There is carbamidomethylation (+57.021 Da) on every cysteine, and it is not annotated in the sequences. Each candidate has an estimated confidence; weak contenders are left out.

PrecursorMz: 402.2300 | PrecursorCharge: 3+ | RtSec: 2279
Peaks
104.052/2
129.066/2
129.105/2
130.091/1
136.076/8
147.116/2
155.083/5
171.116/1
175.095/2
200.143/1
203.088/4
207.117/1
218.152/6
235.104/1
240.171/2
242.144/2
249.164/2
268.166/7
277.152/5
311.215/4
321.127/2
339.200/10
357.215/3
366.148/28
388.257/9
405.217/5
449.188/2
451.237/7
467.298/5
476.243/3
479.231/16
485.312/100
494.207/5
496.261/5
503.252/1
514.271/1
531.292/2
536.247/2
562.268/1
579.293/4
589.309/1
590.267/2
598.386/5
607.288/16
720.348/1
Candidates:
1. MAYLQIPGIAK (0.99)
Modified residues: none; Chemical formula: C56H93N13O14S; Theoretical neutral mass: 1203.6686 Da; Precursor mass error: -0.3 ppm; Share of listed intensity explained: 75%; Cleavages seen: 7 of 10; Protein match: Calcium-activated chloride channel regulator 1 (CLCA1, A8K7I4); Protein positions: 550-560; Neutral mass: 1203.668 Da
Assignments:
  218.15 y(2)
  388.26 y(4)
  485.31 y(5)
  598.39 y(6)
  203.09 b(2)
  366.15 b(3)
  479.23 b(4)
  607.29 b(5)
  590.27 b(5)-17
  451.24 a(4)
  579.29 a(5)
  155.08 int PG
  268.17 int IPG
  405.22 int YLQ
  104.05 immonium M
  136.08 immonium Y

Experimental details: Species in the dataset: Homo sapiens and Trypanosoma cruzi cruzi. The sample was digested using trypsin. Spectra from TripleTOF 6600.